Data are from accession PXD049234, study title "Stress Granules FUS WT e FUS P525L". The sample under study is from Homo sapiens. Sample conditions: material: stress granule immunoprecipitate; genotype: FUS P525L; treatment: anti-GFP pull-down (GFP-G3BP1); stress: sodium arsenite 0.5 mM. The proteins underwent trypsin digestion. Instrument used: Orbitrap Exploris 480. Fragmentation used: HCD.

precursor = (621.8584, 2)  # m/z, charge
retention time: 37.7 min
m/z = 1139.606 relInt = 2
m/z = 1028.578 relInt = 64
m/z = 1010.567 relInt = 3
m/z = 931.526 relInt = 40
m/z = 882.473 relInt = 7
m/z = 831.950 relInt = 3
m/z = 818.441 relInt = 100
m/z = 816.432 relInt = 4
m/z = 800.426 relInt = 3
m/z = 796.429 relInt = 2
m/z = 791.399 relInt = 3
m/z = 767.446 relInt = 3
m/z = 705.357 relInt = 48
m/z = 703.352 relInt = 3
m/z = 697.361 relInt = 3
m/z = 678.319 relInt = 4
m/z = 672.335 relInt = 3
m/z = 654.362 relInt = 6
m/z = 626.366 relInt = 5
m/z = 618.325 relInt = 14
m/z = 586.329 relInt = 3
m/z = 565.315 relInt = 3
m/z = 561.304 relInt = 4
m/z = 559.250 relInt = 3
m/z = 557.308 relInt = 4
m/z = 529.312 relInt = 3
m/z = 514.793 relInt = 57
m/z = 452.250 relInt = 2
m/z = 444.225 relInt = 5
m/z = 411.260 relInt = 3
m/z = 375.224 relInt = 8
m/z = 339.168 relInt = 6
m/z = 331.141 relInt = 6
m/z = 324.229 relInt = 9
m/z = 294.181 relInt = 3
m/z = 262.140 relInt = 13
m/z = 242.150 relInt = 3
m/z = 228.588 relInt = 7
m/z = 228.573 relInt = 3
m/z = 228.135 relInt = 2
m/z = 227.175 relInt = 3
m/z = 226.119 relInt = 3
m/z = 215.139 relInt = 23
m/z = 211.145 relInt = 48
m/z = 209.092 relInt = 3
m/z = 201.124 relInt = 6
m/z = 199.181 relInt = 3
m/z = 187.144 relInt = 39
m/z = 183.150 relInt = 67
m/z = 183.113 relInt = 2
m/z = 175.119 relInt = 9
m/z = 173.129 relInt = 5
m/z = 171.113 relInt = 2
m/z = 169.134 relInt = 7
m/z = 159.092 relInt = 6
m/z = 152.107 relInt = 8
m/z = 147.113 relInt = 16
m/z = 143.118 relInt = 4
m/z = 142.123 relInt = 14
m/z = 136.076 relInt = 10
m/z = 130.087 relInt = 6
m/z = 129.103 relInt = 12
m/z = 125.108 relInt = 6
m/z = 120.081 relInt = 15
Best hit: LTPLLSGWLDK 0.99
Theoretical neutral mass: 1241.7020 Da; Species: Homo sapiens; Measured neutral mass: 1241.702 Da
Marked peaks: 147.11 y(1)+, 262.14 y(2)+, 375.22 y(3)+, 561.30 y(4)+, 618.33 y(5)+, 705.36 y(6)+, 818.44 y(7)+, 931.53 y(8)+, 1028.58 y(9)+, 514.79 y(9)++, 565.32 y(10)++, 215.14 b(2)+, 129.10 y(1)-H2O+, 130.09 y(1)-NH3+, 800.43 y(7)-H2O+, 1010.57 y(9)-H2O+, 294.18 b(3)-H2O+, 187.14 a(2)+, 173.13 internal LS-CO, 183.11 internal LS-H2O, 183.15 internal PL-CO, 199.18 internal LL-CO, 201.12 internal LS, 211.15 internal PL, 227.18 internal LL, 324.23 internal PLL, 331.14 internal SGW, 411.26 internal PLLS, 444.23 internal LSGW, 654.36 internal PLLSGW, 159.09 immonium W